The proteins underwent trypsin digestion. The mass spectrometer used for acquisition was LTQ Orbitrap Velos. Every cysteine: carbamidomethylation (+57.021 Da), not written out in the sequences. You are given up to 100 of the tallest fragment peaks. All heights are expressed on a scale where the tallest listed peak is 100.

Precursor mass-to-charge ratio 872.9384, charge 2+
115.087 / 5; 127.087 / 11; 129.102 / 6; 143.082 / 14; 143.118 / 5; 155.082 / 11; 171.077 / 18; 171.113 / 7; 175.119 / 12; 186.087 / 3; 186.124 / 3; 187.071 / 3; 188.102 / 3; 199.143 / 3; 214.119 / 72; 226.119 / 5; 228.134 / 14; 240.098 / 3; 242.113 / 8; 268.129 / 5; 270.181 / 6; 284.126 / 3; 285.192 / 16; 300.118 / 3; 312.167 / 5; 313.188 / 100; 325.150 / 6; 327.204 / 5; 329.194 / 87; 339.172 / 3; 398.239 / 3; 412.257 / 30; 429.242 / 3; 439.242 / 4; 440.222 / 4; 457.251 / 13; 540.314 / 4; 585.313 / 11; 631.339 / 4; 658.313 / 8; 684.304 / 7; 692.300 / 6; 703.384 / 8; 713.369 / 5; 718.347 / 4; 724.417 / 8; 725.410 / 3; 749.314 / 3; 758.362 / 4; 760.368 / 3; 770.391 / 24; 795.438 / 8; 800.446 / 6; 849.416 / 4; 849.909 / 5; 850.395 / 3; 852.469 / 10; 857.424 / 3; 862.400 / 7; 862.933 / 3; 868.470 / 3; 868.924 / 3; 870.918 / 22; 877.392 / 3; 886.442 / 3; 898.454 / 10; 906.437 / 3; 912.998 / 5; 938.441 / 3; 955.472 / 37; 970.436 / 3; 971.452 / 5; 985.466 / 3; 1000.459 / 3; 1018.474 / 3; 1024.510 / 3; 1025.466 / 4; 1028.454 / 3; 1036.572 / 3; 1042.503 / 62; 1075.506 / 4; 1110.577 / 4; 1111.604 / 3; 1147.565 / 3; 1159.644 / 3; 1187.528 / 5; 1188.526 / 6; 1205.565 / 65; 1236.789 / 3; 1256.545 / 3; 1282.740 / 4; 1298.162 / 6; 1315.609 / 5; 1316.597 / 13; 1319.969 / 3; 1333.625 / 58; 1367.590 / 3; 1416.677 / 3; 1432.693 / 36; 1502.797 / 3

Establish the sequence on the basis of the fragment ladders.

The precursor, m/z 872.9384 with charge state 2+, has neutral mass 1743.862 Da.

Beginning at water plus a proton (19.018), read the y ions from the C-terminus:
y1 175.119: +156.101 = R
y3 329.194: +154.075 = maybe G + P; order not shown
y4 457.251: +128.057 = Q
y5 585.313: +128.062 = Q
y6 713.369: +128.056 = Q
y7 770.391: +57.022 = G
y8 898.454: +128.063 = Q
y9 955.472: +57.018 = G
y10 1042.503: +87.031 = S
y11 1205.565: +163.062 = Y
y12 1333.625: +128.060 = Q
y13 1432.693: +99.068 = V
Delta (MH+ - last y): 312.18 = a gap that this step does not resolve

b series, N-terminal end first, starting from the mass of a proton (1.007):
b ion 143.082: +142.075 = possibly A + A
b ion 214.119: +71.037 = A
b ion 313.188: +99.069 = V
b ion 412.257: +99.069 = V
b ion 540.314: +128.057 = Q
b ion 703.384: +163.070 = Y
b ion 1416.677: +713.293 = a gap that this step does not resolve
Difference between MH+ less water and the last b ion: 310.18 = a gap that this step does not resolve

That gives {142.075}AVVQYSGQGQQQ{154.075}R; these steps do not settle the rest.

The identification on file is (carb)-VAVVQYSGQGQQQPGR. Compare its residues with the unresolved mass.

142.075 Da is (carb)-V, whose residues add up to 142.074.
154.075 Da is PG, whose residues add up to 154.074.
Calculated mass 1743.865 Da; observed 1743.862 Da.

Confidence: probable
Labelled peaks: b3 (313.188) | y3 (329.194) | b2 (214.119) | y11 (1205.565) | y10 (1042.503) | y12 (1333.625) | y9 (955.472) | y13 (1432.693) | b4 (412.257) | y7 (770.391) | a3 (285.192) | b1 (143.082) | int VQ (228.134) | y12-NH3 (1316.597) | y4 (457.251) | y1 (175.119) | int PG (155.082) | int PG-CO (127.087) | y5 (585.313) | y8 (898.454) | b6 (703.384) | y12-H2O++ (658.313) | int AV (171.113) | int AVV (270.181) | int VVQ (327.204) | int QP (226.119) | y3-NH3 (312.167) | a1 (115.087) | y6 (713.369) | y12-H2O (1315.609) | int AV-CO (143.118) | b5 (540.314) | y4-H2O (439.242) | y4-NH3 (440.222) | int GQ (186.087) | int AVVQ (398.239) | a2 (186.124) | y9-NH3 (938.441) | int VV (199.143) | b13 (1416.677)